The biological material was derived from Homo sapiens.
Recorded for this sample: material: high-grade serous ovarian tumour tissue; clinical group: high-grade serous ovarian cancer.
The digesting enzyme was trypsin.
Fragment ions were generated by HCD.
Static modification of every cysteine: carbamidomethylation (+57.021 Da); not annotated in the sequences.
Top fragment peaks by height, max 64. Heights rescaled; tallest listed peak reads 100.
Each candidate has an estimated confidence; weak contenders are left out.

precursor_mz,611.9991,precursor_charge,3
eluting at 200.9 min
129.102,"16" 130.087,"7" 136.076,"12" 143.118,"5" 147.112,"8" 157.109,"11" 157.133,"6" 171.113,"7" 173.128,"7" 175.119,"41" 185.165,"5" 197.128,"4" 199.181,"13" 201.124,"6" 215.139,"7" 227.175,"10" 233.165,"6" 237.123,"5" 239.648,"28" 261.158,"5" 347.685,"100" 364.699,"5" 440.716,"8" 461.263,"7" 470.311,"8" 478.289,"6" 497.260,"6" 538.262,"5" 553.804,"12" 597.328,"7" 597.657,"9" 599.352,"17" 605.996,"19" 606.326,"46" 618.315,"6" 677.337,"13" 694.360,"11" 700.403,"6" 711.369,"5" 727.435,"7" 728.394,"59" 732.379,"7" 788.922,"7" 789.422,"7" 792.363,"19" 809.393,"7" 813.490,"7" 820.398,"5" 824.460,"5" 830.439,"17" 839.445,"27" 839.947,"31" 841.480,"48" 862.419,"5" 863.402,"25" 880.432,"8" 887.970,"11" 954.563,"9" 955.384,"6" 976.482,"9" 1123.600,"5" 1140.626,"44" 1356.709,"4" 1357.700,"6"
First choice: RTIVEELLADSEFRR [very high]
Precursor error: +0.6 ppm; Explained intensity: 82%; Source protein: Deoxynucleotidyltransferase terminal-interacting protein 2 (DNTTIP2, Q5QJE6); Location: 712-726
Fragment ions:
129.102,"16" [none] 130.087,"7" [none] 136.076,"12" [none] 143.118,"5" [none] 147.112,"8" [none] 157.109,"11" [y(1)-H2O] 157.133,"6" [none] 171.113,"7" [none] 173.128,"7" [none] 175.119,"41" [y(1)] 185.165,"5" [none] 197.128,"4" [internal-TI-H2O] 199.181,"13" [internal-LL-CO] 201.124,"6" [none] 215.139,"7" [internal-TI] 227.175,"10" [internal-LL] 233.165,"6" [none] 237.123,"5" [none] 239.648,"28" [y(3)++] 261.158,"5" [none] 347.685,"100" [y(5)++] 364.699,"5" [b(6)++] 440.716,"8" [y(7)++] 461.263,"7" [y(3)-NH3] 470.311,"8" [b(4)] 478.289,"6" [y(3)] 497.260,"6" [y(8)++] 538.262,"5" [none] 553.804,"12" [y(9)++] 597.328,"7" [none] 597.657,"9" [none] 599.352,"17" [b(5)] 605.996,"19" [precursor-H2O+++] 606.326,"46" [precursor-NH3+++] 618.315,"6" [none] 677.337,"13" [y(5)-NH3] 694.360,"11" [y(5)] 700.403,"6" [a(6)] 711.369,"5" [b(6)-NH3] 727.435,"7" [none] 728.394,"59" [b(6)] 732.379,"7" [y(12)++] 788.922,"7" [y(13)++] 789.422,"7" [y(13)++ iso1] 792.363,"19" [y(6)-NH3] 809.393,"7" [y(6)] 813.490,"7" [none] 820.398,"5" [none] 824.460,"5" [b(7)-NH3] 830.439,"17" [b(14)++] 839.445,"27" [y(14)++] 839.947,"31" [y(14)++ iso1] 841.480,"48" [b(7)] 862.419,"5" [y(7)-H2O] 863.402,"25" [y(7)-NH3] 880.432,"8" [y(7)] 887.970,"11" [none] 954.563,"9" [b(8)] 955.384,"6" [none] 976.482,"9" [y(8)-NH3] 1123.600,"5" [b(10)-NH3] 1140.626,"44" [b(10)] 1356.709,"4" [b(12)] 1357.700,"6" [none]